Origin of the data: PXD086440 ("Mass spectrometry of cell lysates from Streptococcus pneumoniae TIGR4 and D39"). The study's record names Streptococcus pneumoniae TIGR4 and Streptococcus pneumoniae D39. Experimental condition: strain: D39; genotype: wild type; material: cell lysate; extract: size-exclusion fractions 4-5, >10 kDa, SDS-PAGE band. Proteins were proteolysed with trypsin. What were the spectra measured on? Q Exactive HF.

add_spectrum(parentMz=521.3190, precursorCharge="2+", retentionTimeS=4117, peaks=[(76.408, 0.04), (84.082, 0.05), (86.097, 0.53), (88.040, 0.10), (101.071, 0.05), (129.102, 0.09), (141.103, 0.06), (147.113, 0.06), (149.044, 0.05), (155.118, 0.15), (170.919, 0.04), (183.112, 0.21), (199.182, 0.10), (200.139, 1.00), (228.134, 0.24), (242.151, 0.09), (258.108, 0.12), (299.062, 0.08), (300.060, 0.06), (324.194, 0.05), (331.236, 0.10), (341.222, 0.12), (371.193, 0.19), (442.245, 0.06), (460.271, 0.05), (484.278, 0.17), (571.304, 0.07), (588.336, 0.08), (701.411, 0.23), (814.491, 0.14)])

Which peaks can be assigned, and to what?
147.113: y1, 331.236: y3, 460.271: y4, 588.336: y5, 701.411: y6, 814.491: y7, 228.134: b2, 341.222: b3, 129.102: y1-H2O, 571.304: y5-NH3, 324.194: b3-NH3, 200.139: a2, 242.151: int IQ, 258.108: int QE, 371.193: int IQE, 484.278: int IIQE, 84.082: imm(K-NH3), 86.097: imm(L/I), 101.071: imm(Q)

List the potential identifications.
NLIIQELAK
Estimated confidence: 99%

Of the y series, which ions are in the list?
y1, y3, y4, y5, y6 and y7.